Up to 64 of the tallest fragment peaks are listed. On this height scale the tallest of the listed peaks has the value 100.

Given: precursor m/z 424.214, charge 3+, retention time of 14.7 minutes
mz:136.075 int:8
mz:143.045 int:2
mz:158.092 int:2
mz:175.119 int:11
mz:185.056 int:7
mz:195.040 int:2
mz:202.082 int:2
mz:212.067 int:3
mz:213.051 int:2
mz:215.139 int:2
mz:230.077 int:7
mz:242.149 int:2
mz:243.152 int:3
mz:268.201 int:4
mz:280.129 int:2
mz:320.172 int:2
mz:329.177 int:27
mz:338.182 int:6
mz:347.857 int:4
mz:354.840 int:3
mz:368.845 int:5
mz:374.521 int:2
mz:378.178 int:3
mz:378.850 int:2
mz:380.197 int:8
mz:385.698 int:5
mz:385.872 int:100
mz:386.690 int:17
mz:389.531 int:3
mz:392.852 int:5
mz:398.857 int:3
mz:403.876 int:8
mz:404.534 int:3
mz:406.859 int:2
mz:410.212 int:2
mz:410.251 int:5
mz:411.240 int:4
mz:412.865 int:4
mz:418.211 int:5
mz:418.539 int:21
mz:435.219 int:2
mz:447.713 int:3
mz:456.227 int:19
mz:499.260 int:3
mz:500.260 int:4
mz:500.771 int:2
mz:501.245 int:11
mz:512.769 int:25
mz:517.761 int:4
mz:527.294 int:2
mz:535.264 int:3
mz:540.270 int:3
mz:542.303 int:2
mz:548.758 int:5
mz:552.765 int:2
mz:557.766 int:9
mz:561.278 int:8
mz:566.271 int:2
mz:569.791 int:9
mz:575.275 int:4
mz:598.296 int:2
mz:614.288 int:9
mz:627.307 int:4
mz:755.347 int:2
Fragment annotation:
- 136.075: Imm-Y
- 158.092: y1-NH3
- 175.119: y1
- 202.082: a2
- 212.067: b2-H2O
- 213.051: b2-NH3
- 230.077: b2
- 320.172: y2-H2O
- 329.177: y4(2+)
- 338.182: y2
- 347.857: y7(3+)
- 378.178: y5-NH3(2+)
- 385.698: b6(2+)
- 385.872: y8(3+)
- 386.690: y5(2+)
- 418.211: precursor-H2O(3+)
- 418.539: precursor-NH3(3+)
- 456.227: y6-NH3(2+)
- 499.260: b4
- 501.245: y3
- 512.769: y7-NH3(2+)
- 548.758: b8(2+)
- 569.791: y8-NH3(2+)
- 614.288: b5
- 755.347: y5-NH3
Top hit: DNLRDRYYR, almost certain, 99%
PTMs: none
Formula: C54H83N19O17
Matched intensity: 70%
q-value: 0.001
Protein: Collagen alpha-1(VI) chain (COL6A1, P12109)
Location: 71-79
Species: Homo sapiens
Measured neutral mass: 1269.620 Da

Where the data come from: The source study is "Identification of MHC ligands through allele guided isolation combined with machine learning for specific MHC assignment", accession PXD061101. The specimen is from Homo sapiens. Sample conditions: strain: LP-1; material: cell line MHC class I immunopeptides; extract: 50% acetonitrile C18 elution. Digestion protocol: none (no protease). Recorded with HCD fragmentation (instrument: Q Exactive).